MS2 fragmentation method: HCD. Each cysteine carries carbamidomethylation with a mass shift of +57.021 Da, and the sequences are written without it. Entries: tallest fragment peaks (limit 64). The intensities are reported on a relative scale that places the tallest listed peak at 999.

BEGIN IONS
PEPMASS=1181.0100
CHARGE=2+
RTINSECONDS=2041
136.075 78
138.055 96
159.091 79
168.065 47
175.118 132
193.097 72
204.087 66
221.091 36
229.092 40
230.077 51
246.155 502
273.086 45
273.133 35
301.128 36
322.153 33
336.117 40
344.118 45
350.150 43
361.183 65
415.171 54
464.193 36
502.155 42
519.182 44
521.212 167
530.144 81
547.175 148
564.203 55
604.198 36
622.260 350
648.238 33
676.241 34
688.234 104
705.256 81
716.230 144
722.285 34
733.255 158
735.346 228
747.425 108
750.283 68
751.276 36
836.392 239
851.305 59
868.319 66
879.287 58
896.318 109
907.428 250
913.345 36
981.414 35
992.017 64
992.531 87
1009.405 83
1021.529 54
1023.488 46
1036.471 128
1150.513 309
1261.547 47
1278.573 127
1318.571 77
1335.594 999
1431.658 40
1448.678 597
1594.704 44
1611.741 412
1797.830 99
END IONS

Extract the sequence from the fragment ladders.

The precursor sits at m/z 1181.0100 with charge 2+, so the neutral mass is 2360.005 Da.

The y series goes from the C-terminus, and its starting value is water plus a proton (19.018):
y1 175.118: +156.100 = R
y2 246.155: +71.037 = A
y3 361.183: +115.028 = D
y4 521.212: +160.029 = C(+57.02)
y5 622.260: +101.048 = T
y6 735.346: +113.086 = L/I
y7 836.392: +101.046 = T
y8 907.428: +71.036 = A
y9 1036.471: +129.043 = E
y10 1150.513: +114.042 = N
y11 1278.573: +128.060 = Q
y12 1335.594: +57.021 = G
y13 1448.678: +113.084 = L/I
y14 1611.741: +163.063 = Y
y15 1797.830: +186.089 = W
Mass difference, last y ion to MH+: 563.18 = a gap (residues unknown)

Here is the b series, read from the N-terminus and starting from a proton (1.007):
b2 221.091: +220.084 = possibly G + Y
b3 336.117: +115.026 = D
b5 564.203: +228.086 = possibly M + P, or N + N
b6 750.283: +186.080 = W
b7 913.345: +163.062 = Y

Putting the steps together: <gap 220.084>D<gap 228.086>WYLGQNEATLTCDAR. This is not a full sequence. Any L could be I.

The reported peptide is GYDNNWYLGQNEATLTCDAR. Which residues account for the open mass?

220.084: GY, 220.085 by calculation
228.086: NN, 228.086 by calculation
The whole peptide comes to 2360.013 Da, against 2360.005 measured.

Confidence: confident
Fragment matches: y1 +R 175.118, y2 +A 246.155, y3 +D 361.183, y4 +C 521.212, y5 +T 622.260, y6 +L 735.346, y7 +T 836.392, y8 +A 907.428, y9 +E 1036.471, y10 +N 1150.513, y11 +Q 1278.573, y12 +G 1335.594, y13 +L 1448.678, y14 +Y 1611.741, y15 +W 1797.830, b2 +GY 221.091, b3 +D 336.117, b5 +NN 564.203, b6 +W 750.283, b7 +Y 913.345, y11-NH3 1261.547, y12-NH3 1318.571, y13-NH3 1431.658, y14-NH3 1594.704, b5-NH3 547.175, b6-NH3 733.255, b7-NH3 896.318, b8-NH3 1009.405, a2 193.097, a6 722.285, internal NN 229.092, internal DN 230.077, internal NW-CO 273.133, internal NW 301.128, internal WY-CO 322.153, internal DNN 344.118, internal WY 350.150, internal NNW 415.171, internal NWY 464.193, Imm-Y 136.075, Imm-W 159.091